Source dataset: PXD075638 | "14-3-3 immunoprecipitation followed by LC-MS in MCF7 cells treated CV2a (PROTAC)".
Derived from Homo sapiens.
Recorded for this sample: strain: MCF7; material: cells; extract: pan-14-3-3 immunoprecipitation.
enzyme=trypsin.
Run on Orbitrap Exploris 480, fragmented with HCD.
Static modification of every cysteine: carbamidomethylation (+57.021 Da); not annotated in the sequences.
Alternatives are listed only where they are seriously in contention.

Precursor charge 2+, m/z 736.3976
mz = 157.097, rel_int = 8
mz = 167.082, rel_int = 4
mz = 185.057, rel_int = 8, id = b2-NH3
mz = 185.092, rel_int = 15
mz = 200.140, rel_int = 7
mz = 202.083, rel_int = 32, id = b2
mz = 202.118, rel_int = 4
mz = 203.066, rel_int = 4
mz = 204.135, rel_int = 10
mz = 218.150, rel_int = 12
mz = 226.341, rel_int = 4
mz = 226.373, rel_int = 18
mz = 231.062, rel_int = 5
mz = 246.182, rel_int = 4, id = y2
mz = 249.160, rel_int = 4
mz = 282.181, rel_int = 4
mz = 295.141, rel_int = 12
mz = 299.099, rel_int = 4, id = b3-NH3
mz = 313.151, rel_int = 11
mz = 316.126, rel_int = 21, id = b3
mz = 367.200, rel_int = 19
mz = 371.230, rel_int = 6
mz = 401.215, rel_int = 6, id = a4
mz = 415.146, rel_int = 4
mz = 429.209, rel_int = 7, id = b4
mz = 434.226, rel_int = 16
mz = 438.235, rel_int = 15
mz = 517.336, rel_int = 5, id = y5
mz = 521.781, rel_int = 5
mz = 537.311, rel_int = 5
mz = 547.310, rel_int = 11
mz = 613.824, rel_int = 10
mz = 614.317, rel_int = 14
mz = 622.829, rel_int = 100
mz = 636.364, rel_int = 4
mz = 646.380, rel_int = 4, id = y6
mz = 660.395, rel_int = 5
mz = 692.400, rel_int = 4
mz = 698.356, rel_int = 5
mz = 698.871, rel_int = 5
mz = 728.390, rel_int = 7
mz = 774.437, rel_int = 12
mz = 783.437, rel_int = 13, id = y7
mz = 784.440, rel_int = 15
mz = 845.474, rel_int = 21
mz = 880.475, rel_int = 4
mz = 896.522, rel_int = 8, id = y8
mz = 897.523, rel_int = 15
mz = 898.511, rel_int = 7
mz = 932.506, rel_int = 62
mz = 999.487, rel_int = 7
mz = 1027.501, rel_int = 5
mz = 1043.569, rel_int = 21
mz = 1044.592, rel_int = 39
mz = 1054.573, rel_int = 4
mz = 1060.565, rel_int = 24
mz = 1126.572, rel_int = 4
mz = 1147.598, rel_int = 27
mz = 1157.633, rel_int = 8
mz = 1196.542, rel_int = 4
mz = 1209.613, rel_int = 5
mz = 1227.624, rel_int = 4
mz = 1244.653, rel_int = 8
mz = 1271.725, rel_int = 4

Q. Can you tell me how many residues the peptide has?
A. 13 amino acid residues.

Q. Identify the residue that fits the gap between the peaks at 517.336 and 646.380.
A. The interval measures 129.044 and matches glutamate (E), residue mass 129.043.

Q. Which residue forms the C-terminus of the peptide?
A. K (lysine).

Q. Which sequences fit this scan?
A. SNNIFLHEGLTVK (99%)